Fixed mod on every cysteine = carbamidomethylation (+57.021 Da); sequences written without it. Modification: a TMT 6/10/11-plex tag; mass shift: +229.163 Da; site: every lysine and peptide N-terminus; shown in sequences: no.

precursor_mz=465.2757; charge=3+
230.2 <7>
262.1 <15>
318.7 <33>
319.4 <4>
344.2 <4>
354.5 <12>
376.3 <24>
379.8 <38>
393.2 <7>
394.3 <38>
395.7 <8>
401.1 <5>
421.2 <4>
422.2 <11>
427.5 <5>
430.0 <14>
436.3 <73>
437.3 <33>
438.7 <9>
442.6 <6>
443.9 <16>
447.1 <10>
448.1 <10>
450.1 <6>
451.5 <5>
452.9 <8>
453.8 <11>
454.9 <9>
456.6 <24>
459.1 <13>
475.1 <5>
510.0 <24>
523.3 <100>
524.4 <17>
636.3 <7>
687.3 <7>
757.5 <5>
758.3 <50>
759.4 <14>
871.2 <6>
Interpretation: TLDQAIM[Oxidation]K
Assignment confidence: near certain
Next best: -
Calculated mass: 1392.8052 Da | Precursor error: +0.0 ppm | Backbone bonds with an ion: 4 of 7 | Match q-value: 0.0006 | From protein: DNA repair protein RAD50 (RAD50, Q92878) | Species: Homo sapiens
Fragment assignments:
230.2 <7> unknown
262.1 <15> y2(2+)
318.7 <33> y3(2+)
319.4 <4> unknown
344.2 <4> b4(2+)
354.5 <12> y4(2+)
376.3 <24> y1
379.8 <38> b5(2+)
393.2 <7> unknown
394.3 <38> unknown
395.7 <8> unknown
401.1 <5> unknown
421.2 <4> unknown
422.2 <11> unknown
427.5 <5> unknown
430.0 <14> unknown
436.3 <73> b6(2+)
437.3 <33> unknown
438.7 <9> unknown
442.6 <6> unknown
443.9 <16> unknown
447.1 <10> unknown
448.1 <10> unknown
450.1 <6> unknown
451.5 <5> unknown
452.9 <8> unknown
453.8 <11> unknown
454.9 <9> unknown
456.6 <24> unknown
459.1 <13> unknown
475.1 <5> unknown
510.0 <24> b7(2+)
523.3 <100> y2
524.4 <17> y2+i
636.3 <7> y3
687.3 <7> b4
757.5 <5> unknown
758.3 <50> b5
759.4 <14> b5+i
871.2 <6> unknown

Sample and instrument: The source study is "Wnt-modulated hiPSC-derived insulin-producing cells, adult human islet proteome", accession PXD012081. The sample was taken from Homo sapiens. Protease used: trypsin. Fragmentation was carried out by CID, with Orbitrap Fusion as the instrument. The fragment scans are low resolution (about ±0.5 m/z).